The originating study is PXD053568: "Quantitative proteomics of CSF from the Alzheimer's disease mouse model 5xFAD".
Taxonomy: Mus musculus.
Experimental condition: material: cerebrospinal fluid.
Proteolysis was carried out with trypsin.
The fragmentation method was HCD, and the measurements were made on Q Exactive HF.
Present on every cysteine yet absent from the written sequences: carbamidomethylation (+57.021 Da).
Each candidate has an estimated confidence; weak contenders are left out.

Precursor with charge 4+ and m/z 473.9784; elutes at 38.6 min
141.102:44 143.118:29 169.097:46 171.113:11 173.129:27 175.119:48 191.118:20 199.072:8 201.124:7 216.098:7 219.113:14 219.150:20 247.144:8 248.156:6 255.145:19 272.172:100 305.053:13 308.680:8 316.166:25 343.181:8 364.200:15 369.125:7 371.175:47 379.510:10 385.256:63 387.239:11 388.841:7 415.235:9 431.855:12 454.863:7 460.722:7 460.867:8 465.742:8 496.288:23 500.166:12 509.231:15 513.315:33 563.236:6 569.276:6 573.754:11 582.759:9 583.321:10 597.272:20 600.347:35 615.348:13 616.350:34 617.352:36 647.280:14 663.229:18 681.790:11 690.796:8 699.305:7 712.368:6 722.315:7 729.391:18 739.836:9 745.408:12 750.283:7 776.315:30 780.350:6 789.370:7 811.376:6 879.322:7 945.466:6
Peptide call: PAFVGSHDHSEESQLPR
Reliability: 0.99
Runners-up: -
Precursor mass error: +1.7 ppm
Neutral mass: 1891.884 Da
Residues the ladder does not order: P1-A2, G5-D8, S10-E11
Fragment assignments: 272.172 [y2+], 385.256 [y3+], 175.119 [y1+], 169.097 [b2+], 141.102 [a2+], 600.347 [y5+], 513.315 [y4+], 316.166 [b3+], 496.288 [y4-NH3+], 219.150 [internal-FV-CO], 191.118 [internal-AF-CO], 255.145 [y2-NH3+], 729.391 [y6+], 509.231 [b10-H2O++], 647.280 [b12++], 219.113 [internal-AF], 431.855 [b12+++], 681.790 [b13-H2O++], 573.754 [b11-H2O++], 387.239 [a4+], 583.321 [y5-NH3+], 739.836 [y13++], 582.759 [b11++], 415.235 [b4+], 690.796 [b13++], 460.867 [b13+++], 247.144 [internal-FV], 216.098 [internal-SQ], 789.370 [y14++], 388.841 [b11+++], 811.376 [b8+], 945.466 [y8+], 712.368 [y6-NH3+]